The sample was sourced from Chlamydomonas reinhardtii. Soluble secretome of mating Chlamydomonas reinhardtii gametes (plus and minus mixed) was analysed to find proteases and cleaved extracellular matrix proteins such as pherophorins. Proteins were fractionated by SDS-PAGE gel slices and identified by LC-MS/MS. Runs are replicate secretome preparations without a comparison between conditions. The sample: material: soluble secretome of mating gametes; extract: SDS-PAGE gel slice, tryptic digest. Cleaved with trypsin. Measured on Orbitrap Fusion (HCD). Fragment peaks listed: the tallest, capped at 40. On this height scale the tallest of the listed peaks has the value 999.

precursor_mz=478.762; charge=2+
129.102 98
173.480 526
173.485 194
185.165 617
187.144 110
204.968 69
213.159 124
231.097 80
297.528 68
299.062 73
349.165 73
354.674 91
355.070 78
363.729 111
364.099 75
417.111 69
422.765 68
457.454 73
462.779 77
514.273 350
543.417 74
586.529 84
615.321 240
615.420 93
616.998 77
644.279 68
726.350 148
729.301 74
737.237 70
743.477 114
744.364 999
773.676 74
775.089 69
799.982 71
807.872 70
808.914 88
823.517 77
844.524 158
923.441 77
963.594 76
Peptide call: VIETPNQR [strong]
Chemical formula: C40H69N13O14
Calculated monoisotopic mass: 955.5087 Da
Explained intensity: 44%
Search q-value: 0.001
Measured neutral mass: 955.509 Da
Annotated peaks: y4 = 514.273, y5 = 615.321, y6 = 744.364, b2 = 213.159, y6-H2O = 726.350, a2 = 185.165, int. ET = 231.097